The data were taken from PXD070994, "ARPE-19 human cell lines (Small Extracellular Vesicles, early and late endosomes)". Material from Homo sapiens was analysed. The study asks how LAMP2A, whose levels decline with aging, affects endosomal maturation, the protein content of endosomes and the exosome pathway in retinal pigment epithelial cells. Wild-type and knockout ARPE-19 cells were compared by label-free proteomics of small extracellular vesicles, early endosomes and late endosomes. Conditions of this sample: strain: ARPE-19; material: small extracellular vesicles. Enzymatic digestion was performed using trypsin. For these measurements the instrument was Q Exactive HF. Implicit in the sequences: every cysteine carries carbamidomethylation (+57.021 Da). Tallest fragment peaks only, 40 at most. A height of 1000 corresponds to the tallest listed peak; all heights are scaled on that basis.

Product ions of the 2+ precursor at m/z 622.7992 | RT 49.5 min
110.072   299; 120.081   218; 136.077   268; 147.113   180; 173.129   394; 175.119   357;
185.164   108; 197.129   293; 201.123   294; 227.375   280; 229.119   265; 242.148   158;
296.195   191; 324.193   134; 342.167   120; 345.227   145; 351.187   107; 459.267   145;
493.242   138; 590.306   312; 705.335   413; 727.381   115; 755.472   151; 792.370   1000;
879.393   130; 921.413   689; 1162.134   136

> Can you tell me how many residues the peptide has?
Residues: 11.

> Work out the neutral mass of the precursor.
1243.584 Da, found by subtracting 1.00728 from the m/z and multiplying the difference by 2.

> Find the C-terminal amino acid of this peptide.
R, that is, arginine.

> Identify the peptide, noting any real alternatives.
[Gln->pyro-Glu]-QLVESDMNGLR (confidence 0.99)

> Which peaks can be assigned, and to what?
y1 175.119
y3 345.227
y4 459.267
y5 590.306
y6 705.335
y7 792.370
y8 921.413
b3 324.193
a2 197.129
a3 296.195
VE-CO internal 201.123
VE internal 229.119

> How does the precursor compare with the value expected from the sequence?
The theoretical value, m/z 622.8006, yields a relative error of -2.3 ppm.

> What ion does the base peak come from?
The m/z 792.370 peak is y7, meaning the last 7 residues (SDMNGLR), charge 1+.